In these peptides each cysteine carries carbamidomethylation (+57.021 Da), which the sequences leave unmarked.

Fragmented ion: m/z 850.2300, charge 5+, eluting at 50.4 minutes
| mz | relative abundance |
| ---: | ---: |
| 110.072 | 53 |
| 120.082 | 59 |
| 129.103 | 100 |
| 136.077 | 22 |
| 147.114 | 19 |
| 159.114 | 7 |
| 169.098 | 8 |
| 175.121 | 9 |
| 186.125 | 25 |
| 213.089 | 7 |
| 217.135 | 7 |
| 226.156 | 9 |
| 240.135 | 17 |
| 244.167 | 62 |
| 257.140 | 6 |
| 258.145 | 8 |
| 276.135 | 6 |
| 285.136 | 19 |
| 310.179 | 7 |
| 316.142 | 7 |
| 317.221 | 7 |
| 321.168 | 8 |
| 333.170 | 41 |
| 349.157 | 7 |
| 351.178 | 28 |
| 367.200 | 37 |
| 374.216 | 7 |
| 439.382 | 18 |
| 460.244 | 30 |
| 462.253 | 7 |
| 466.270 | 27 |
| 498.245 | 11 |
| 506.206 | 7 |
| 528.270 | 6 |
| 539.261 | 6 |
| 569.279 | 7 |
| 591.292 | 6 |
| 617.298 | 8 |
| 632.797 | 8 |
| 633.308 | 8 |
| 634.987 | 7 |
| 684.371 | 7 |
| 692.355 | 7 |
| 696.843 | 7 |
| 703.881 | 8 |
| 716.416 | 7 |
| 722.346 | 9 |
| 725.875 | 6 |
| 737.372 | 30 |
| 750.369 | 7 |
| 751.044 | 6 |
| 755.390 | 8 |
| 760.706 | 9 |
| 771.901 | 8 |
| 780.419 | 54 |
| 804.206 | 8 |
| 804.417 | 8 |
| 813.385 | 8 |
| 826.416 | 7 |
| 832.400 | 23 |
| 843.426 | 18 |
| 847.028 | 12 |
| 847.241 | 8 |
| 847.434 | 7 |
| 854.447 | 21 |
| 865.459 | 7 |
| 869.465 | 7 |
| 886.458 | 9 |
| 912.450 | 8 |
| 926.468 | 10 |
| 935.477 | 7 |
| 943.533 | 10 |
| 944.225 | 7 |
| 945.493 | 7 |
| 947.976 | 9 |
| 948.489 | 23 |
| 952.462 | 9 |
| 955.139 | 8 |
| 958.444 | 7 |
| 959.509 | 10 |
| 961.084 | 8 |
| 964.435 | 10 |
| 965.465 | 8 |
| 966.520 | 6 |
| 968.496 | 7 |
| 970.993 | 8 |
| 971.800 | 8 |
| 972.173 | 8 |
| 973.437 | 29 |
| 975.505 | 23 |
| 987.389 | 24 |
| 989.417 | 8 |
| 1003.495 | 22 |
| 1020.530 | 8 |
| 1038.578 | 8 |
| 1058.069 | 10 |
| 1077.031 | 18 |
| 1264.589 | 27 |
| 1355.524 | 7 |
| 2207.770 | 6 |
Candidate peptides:
1) EELPPLDQLFWGLRCLKEQGYDPFKEDLNHLVGYK (90%)
Intensity explained: 32% | Source protein: Nucleotide triphosphate diphosphatase NUDT15 (NUDT15, Q9NV35) | Residues: 126-160 | Precursor neutral mass: 4246.114 Da
Fragment annotation:
- 110.072: immonium H
- 120.082: immonium F
- 129.103: y1-18
- 136.077: immonium Y
- 147.114: y1
- 310.179: y2
- 367.200: y3
- 466.270: y4
- 617.298: internal PFKED
- 716.416: y6
- 771.901: y13-17^2
- 780.419: y13^2
- 943.533: y8
- 947.976: y16^2
- 975.505: b16-18^2
- 1003.495: y17-17^2

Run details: The analysed material came from Homo sapiens. Spectra were acquired by HCD fragmentation.